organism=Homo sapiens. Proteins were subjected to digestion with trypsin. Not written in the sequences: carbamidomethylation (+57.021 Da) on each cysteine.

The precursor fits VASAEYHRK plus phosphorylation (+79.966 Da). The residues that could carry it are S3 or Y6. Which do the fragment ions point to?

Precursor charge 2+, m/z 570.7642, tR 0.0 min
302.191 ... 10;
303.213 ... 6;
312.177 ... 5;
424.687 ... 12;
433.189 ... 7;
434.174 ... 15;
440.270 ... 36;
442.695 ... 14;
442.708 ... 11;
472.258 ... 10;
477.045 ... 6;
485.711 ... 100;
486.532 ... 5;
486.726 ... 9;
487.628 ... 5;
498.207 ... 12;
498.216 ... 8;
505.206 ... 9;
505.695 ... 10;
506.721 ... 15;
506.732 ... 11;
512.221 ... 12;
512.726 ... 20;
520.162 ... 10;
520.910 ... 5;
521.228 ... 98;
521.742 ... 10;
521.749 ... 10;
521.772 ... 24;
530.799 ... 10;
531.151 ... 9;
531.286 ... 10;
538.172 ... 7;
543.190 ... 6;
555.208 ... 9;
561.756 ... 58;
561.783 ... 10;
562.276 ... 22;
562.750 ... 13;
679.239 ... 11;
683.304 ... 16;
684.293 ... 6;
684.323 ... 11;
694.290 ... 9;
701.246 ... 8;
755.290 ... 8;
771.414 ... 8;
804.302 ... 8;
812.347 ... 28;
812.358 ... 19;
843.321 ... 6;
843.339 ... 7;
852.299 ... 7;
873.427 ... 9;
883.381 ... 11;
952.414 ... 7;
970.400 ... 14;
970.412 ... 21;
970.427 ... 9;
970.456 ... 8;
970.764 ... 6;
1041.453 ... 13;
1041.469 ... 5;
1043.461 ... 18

There is a fit between y4 at 683.304, y5 at 812.347 and y6 at 883.381 and Y6, and none between y4 at 683.304, y5 at 812.347 and y6 at 883.381 and S3. VASAEY(+79.97)HRK, modified at Y6.

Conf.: confident, 99%
Peak identities: 303.213 (y2), 440.270 (y3), 683.304 (y4), 812.347 (y5), 883.381 (y6), 970.412 (y7), 485.711 (y7^2), 1041.453 (y8), 521.228 (y8^2), 701.246 (b6), 433.189 (y6-H2O^2), 952.414 (y7-H2O), 512.221 (y8-H2O^2), 521.772 (precursor-H3PO4^2), 561.756 (precursor-H2O^2), 531.151 (SAEY(+79.97) internal)